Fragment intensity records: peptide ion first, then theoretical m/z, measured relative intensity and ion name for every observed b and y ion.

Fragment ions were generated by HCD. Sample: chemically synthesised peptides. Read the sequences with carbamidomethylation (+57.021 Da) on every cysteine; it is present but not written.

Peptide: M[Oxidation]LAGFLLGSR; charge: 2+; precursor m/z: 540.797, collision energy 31
175.119 ... 24 "y1",
261.127 ... 66 "b2",
319.172 ... 29 "y3",
332.164 ... 41 "b3",
432.257 ... 20 "y4",
545.341 ... 26 "y5",
692.409 ... 19 "y6",
749.430 ... 97 "y7",
820.468 ... 100 "y8",
933.552 ... 7 "y9"

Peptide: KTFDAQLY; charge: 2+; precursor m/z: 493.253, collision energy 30
182.081 ... 100 "y1",
230.150 ... 2 "b2",
282.145 ... 3 "b5²⁺",
295.165 ... 33 "y2",
346.174 ... 8 "b6²⁺",
377.218 ... 3 "b3",
402.716 ... 1 "b7²⁺",
423.224 ... 1 "y3",
492.245 ... 11 "b4",
494.261 ... 1 "y4",
563.282 ... 16 "b5",
691.341 ... 67 "b6",
804.425 ... 40 "b7"

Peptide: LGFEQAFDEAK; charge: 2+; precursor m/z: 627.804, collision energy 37
147.113 ... 46 "y1",
171.113 ... 38 "b2",
218.150 ... 81 "y2",
305.148 ... 2 "y5²⁺",
318.181 ... 25 "b3",
347.193 ... 56 "y3",
447.224 ... 10 "b4",
462.219 ... 76 "y4",
609.288 ... 81 "y5",
646.320 ... 2 "b6",
680.325 ... 100 "y6",
808.384 ... 31 "y7",
937.426 ... 36 "y8",
1084.495 ... 8 "y9",
1141.516 ... 30 "y10"

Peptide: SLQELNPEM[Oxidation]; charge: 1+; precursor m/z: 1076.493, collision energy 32
166.053 ... 11 "y1",
201.123 ... 7 "b2",
295.096 ... 10 "y2",
329.182 ... 12 "b3",
392.149 ... 100 "y3",
458.225 ... 23 "b4",
506.192 ... 16 "y4",
571.309 ... 7 "b5",
619.276 ... 1 "y5",
685.352 ... 2 "b6",
782.404 ... 1 "b7",
876.377 ... 1 "y7",
911.447 ... 1 "b8"